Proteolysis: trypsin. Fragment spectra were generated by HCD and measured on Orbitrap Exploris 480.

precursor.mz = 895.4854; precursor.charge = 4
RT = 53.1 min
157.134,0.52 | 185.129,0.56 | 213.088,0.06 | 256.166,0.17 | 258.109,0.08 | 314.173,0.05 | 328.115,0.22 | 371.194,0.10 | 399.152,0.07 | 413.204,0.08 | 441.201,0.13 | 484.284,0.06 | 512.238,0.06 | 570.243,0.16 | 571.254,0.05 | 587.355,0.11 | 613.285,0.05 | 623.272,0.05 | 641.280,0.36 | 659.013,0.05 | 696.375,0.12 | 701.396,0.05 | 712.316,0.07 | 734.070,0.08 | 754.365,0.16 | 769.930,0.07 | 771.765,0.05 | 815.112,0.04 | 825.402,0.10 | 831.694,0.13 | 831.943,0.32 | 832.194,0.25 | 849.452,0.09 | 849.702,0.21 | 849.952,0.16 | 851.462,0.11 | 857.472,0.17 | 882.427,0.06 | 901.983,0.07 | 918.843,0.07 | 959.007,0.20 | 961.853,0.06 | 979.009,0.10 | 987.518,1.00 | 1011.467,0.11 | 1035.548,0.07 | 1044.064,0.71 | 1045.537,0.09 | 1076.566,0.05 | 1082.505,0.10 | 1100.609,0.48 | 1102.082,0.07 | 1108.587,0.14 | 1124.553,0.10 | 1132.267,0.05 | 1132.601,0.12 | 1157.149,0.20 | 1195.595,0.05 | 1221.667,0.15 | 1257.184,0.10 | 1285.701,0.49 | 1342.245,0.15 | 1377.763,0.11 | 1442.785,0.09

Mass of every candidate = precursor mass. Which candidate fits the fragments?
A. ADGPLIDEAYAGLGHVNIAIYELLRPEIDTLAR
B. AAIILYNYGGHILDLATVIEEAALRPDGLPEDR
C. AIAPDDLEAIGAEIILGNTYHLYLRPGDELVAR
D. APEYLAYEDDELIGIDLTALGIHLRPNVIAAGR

C, peptide AIAPDDLEAIGAEIILGNTYHLYLRPGDELVAR. The counts of b and y ions that match are 1 for A, 3 for B, 26 for C and 0 for D.

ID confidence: 0.99
Annotation: 987.518 (y17(2+)); 1044.064 (y18(2+)); 185.129 (b2); 157.134 (a2); 1285.701 (y23(2+)); 1100.609 (y19(2+)); 641.280 (int. PDDLEA); 831.943 (y30(4+)+i); 832.194 (y30(4+)+2i); 328.115 (int. PDD); 849.702 (y31(4+)+i); 1157.149 (y20(2+)); 959.007 (y16(2+)); 256.166 (b3); 857.472 (y23(3+)); 849.952 (y31(4+)+2i); 570.243 (int. PDDLE); 1221.667 (y21(2+)); 1342.245 (y24(2+)); 1108.587 (y30(3+)); 831.694 (y30(4+)); 441.201 (int. PDDL); 1132.601 (y31(3+)+i); 696.375 (y18(3+)); 1377.763 (y25(2+)); 587.355 (y5); 851.462 (y14(2+)); 825.402 (b8); 371.194 (y7-18(2+)); 979.009 (y17-17(2+)); 1257.184 (y22(2+)); 849.452 (y31(4+)); 734.070 (y19(3+)); 258.109 (int. GAE); 769.930 (y13(2+)); 901.983 (y15(2+)); 918.843 (y25(3+)); 399.152 (int. APDD); 1035.548 (y18-17(2+)); 961.853 (y26(3+)); 213.088 (int. PD); 512.238 (int. PGDEL); 1132.267 (y31(3+)); 771.765 (y20(3+)); 701.396 (y12(2+)); 314.173 (int. LEA)